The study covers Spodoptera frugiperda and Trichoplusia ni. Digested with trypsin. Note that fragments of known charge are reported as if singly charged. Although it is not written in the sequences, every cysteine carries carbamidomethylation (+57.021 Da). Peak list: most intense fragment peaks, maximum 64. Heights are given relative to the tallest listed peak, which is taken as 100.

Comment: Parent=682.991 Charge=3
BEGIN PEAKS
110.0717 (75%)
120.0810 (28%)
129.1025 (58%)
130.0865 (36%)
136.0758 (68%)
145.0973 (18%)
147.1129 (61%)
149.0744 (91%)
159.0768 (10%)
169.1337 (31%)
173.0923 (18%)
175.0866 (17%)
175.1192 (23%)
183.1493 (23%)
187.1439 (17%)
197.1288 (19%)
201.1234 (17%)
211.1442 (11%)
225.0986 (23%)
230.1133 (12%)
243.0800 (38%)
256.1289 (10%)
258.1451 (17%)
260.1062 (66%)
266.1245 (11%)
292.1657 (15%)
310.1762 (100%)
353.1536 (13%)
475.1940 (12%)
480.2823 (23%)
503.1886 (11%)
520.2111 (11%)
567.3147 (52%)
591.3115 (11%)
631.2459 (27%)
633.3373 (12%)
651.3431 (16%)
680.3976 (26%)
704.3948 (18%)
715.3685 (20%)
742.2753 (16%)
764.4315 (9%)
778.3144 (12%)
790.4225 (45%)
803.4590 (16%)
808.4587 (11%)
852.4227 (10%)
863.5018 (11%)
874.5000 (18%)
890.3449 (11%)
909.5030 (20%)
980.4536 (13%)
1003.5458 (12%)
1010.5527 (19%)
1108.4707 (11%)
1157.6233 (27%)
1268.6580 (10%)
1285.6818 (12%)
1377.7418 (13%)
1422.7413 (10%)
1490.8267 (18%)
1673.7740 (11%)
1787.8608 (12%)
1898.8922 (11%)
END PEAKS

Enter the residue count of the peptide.
Length: 17 residues.

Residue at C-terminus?
It is lysine (K).

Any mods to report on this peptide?
No modifications to list.

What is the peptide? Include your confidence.
MQYDSHQFTTQISGIYK
Confidence: 0.99

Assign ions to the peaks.
147.1129 is y1 | 310.1762 is y2 | 480.2823 is y4 | 567.3147 is y5 | 680.3976 is y6 | 808.4587 is y7 | 909.5030 is y8 | 1010.5527 is y9 | 1157.6233 is y10 | 1285.6818 is y11 | 1422.7413 is y12 | 1787.8608 is y15 | 260.1062 is b2 | 890.3449 is b7 | 129.1025 is y1-H2O | 130.0865 is y1-NH3 | 292.1657 is y2-H2O | 1268.6580 is y11-NH3 | 1898.8922 is y16-NH3 | 243.0800 is b2-NH3 | 201.1234 is internal-IS | 225.0986 is internal-SH | 230.1133 is internal-TQ | 258.1451 is internal-ISG | 266.1245 is internal-HQ | 503.1886 is internal-YDSH | 110.0717 is immonium H | 120.0810 is immonium F | 136.0758 is immonium Y

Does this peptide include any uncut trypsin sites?
Missed sites: 0.

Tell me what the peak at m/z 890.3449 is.
At m/z 890.3449: b7, corresponding to the first 7 residues (MQYDSHQ), charge 1+.

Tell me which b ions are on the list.
b2 and b7.